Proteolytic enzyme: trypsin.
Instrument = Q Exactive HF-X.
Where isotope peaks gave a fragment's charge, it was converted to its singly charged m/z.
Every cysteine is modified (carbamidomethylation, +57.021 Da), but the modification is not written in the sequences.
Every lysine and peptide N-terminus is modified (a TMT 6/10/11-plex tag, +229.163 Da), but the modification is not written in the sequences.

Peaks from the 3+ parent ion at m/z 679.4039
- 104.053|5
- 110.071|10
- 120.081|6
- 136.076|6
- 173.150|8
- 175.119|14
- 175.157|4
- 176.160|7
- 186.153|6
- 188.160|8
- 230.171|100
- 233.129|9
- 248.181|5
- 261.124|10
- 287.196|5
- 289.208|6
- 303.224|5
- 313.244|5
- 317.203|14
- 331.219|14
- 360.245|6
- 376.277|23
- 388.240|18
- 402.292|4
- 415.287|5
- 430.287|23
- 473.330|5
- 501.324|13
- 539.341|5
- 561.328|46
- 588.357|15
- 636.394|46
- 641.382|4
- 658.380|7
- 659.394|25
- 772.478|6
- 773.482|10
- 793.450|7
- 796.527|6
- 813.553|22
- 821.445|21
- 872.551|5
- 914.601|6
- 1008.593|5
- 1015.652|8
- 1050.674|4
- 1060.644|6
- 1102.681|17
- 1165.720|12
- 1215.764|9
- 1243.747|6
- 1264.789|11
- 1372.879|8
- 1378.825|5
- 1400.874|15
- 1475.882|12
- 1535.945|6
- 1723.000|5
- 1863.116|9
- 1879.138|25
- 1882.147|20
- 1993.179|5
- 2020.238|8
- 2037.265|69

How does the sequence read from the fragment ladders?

The precursor at m/z 679.4039, charge 3+, has a neutral mass of 2035.190 Da.

The y ladder begins at 19.018 (water plus a proton) and is read from the C-terminus:
y1 175.119: +156.101 = R
y 813.553: +638.434 = a gap of unknown composition
y 914.601: +101.048 = T
y 1015.652: +101.051 = T
y 1102.681: +87.029 = S
y 1215.764: +113.083 = L/I
y 1378.825: +163.061 = Y
y 1475.882: +97.057 = P
Gap from the last y ion to MH+: 560.32 = a gap of unknown composition

b ions read from the N-terminal end; the starting point is a proton (1.007):
b1 331.219: +330.212 = T with the terminal +229.16
b2 430.287: +99.068 = V
b3 561.328: +131.041 = M
b4 658.380: +97.052 = P
b5 821.445: +163.065 = Y

These singly charged ions give only part of the sequence: TVMPYLSTT(638.434 Da)R. Leu and Ile weigh the same, so both are written L.

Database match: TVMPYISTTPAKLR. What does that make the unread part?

- PAK(+229.16)L: calculated 638.432, observed 638.434
Peptide mass: 2035.191 Da (calculated).

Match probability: 0.99
Fragment annotation: 175.12 (y1), 813.55 (y5), 914.60 (y6), 1015.65 (y7), 1102.68 (y8), 1215.76 (y9), 1378.83 (y10), 1475.88 (y11), 331.22 (b1), 430.29 (b2), 561.33 (b3), 658.38 (b4), 821.45 (b5), 796.53 (y5-NH3), 303.22 (a1), 402.29 (a2), 793.45 (a5), 104.05 (Imm-M), 136.08 (Imm-Y), 230.17 (intact tag)